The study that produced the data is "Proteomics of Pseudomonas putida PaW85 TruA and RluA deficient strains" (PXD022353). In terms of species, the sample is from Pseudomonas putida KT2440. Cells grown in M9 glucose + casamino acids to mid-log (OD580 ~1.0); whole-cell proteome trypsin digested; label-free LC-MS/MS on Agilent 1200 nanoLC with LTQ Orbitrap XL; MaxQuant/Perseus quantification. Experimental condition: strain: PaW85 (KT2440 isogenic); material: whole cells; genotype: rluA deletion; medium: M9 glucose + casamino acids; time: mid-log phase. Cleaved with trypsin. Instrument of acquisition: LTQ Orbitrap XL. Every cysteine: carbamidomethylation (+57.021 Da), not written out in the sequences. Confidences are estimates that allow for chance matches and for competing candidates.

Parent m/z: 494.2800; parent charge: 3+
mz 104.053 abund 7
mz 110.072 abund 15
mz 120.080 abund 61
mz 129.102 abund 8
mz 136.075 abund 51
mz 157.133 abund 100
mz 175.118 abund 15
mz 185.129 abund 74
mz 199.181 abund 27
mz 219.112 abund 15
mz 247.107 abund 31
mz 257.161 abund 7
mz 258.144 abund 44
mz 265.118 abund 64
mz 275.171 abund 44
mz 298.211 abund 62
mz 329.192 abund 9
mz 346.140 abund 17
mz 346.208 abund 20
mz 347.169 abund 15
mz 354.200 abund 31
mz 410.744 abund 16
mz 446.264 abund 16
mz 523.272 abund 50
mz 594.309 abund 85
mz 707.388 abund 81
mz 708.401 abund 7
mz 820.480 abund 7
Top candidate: EYALLAILAGHPGR
Probability: 50%
Other contenders: EYALLALLAGHPGR 50%
These differ only by I and L, which have the same mass.
Observed mass: 1479.818 Da
Peak assignments, assuming the first:
110.072	imm(H)
136.075	imm(Y)
157.133	int. AL-28
175.118	y1
185.129	int. AL
265.118	a2
298.211	int. ALL
329.192	y3
346.140	b3-18
354.200	y7^2
410.744	y8^2
446.264	y9^2
523.272	y5
594.309	y6
707.388	y7
820.480	y8